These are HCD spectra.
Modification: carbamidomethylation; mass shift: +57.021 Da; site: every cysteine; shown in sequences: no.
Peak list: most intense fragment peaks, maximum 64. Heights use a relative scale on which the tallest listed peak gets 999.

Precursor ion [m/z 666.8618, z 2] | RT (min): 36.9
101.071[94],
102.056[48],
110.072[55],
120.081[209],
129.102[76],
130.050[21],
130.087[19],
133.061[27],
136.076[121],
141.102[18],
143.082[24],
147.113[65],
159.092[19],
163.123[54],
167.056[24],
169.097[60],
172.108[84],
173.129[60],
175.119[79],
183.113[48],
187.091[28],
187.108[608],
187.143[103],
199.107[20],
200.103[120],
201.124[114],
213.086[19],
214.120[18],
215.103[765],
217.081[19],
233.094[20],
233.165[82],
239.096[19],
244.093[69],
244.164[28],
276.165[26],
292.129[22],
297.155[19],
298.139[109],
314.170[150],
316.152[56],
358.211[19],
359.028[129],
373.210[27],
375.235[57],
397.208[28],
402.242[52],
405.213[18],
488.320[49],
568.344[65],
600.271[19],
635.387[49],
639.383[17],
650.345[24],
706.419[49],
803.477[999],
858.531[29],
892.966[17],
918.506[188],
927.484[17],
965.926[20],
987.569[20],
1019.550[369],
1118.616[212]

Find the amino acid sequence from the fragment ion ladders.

The uncharged mass of the precursor at m/z 666.8618 (2+) is 1331.709 Da.

Stepping through the y ions from the C-terminus, beginning from water plus a proton (19.018):
y1 175.119: +156.101 = R
y2 276.165: +101.046 = T
y3 375.235: +99.070 = V
y4 488.320: +113.085 = L/I
y5 635.387: +147.067 = F
y6 706.419: +71.032 = A
y7 803.477: +97.058 = P
y8 918.506: +115.029 = D
y9 1019.550: +101.044 = T
y10 1118.616: +99.066 = V
MH+ exceeds the last y ion by 214.10, corresponding to a gap that fits D + V (order open)

Start at 1.007 (a proton) and follow the b series from the N-terminus:
b2 215.103: +214.096 = a gap that fits D + V (order open)
b3 314.170: +99.067 = V

The steps fix (214.096 Da)VTDPAFLVTR, where a mass stands for residues that they leave open. L = Leu or Ile.

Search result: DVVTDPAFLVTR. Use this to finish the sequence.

DV weighs 214.095, for the gap of 214.096.
The whole peptide comes to 1331.709 Da, against 1331.709 measured.

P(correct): 99%
Fragment assignments: y1 at 175.119; y2 at 276.165; y3 at 375.235; y4 at 488.320; y5 at 635.387; y6 at 706.419; y7 at 803.477; y7^2 at 402.242; y8 at 918.506; y9 at 1019.550; y10 at 1118.616; b2 at 215.103; b3 at 314.170; y3-NH3 at 358.211; b4-H2O at 397.208; a2 at 187.108; int(PA-CO) at 141.102; int(PA) at 169.097; int(VT-CO) at 173.129; int(VT-H2O) at 183.113; int(VT) at 201.124; int(DP) at 213.086; int(TD) at 217.081; int(VTD-H2O) at 298.139; int(VTD) at 316.152; imm(F) at 120.081